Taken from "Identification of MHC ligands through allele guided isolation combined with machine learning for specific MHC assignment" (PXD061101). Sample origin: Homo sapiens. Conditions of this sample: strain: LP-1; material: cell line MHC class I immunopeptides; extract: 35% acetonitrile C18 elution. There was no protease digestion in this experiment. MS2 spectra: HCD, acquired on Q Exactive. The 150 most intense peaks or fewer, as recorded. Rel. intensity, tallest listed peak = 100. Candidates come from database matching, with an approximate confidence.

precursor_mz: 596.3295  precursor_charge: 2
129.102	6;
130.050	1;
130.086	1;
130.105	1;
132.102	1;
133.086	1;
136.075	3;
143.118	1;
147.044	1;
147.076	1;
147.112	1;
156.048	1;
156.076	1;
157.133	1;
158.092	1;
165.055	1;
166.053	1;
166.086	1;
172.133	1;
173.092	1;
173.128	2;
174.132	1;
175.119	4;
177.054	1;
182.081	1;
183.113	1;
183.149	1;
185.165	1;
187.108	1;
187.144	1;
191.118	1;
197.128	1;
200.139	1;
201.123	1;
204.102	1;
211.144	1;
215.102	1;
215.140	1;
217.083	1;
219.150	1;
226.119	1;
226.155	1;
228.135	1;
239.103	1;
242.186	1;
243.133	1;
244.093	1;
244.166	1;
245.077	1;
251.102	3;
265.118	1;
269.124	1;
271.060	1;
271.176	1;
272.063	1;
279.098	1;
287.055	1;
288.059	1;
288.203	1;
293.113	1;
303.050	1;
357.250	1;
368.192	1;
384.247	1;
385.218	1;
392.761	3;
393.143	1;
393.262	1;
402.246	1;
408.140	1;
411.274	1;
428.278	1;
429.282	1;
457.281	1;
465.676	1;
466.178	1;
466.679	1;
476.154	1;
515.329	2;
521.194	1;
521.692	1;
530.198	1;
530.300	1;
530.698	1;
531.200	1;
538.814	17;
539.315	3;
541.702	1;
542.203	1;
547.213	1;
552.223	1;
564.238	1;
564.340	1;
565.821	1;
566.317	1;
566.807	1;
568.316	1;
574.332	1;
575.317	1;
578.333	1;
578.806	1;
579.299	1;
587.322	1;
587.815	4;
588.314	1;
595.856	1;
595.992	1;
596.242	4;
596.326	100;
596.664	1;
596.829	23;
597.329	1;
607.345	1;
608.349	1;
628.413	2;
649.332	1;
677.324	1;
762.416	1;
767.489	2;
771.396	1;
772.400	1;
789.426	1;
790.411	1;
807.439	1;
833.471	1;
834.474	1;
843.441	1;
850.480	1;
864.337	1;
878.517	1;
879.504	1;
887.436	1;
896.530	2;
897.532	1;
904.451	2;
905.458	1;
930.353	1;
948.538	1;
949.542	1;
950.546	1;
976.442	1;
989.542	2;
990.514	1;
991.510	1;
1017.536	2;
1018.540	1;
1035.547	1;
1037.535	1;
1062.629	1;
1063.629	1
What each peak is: 175.119 y1, 288.203 y2, 402.246 y3, 515.329 y4, 628.413 y5, 392.761 y6++, 457.281 y7++, 538.814 y8++, 279.098 b2, 408.140 b3, 564.238 b4, 677.324 b5, 790.411 b6, 904.451 b7, 1017.536 b8, 158.092 y1-NH3, 271.176 y2-NH3, 385.218 y3-NH3, 767.489 y6-NH3, 384.247 y6-NH3++, 896.530 y7-NH3, 530.300 y8-NH3++, 547.213 b4-NH3, 772.400 b6-H2O, 251.102 a2, 649.332 a5, 762.416 a6, 989.542 a8, 587.322 parent-H2O++, 587.815 parent-NH3++, 596.326 parent++, 200.139 int. IN-CO, 228.135 int. IN, 265.118 int. YE-CO, 293.113 int. YE, 136.075 immonium Y, 393.262 y6++ 13C, 539.315 y8++ 13C, 588.314 parent-NH3++ 13C, 596.829 parent++ 13C, 597.329 parent++ 13C2, 897.532 y7-NH3 13C, 905.458 b7 13C, 1018.540 b8 13C
Possible sequences:
- DYERIINLR (0.99)
Elemental formula: C52H86N16O16; Intensity explained: 78%; Backbone bonds with an ion: 8 of 8; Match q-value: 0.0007; Source protein: Aldehyde dehydrogenase family 3 member A2 (ALDH3A2, P51648); Location: 278-286; Species: Homo sapiens; Neutral mass: 1190.644 Da; Order not fixed by the main ion series: none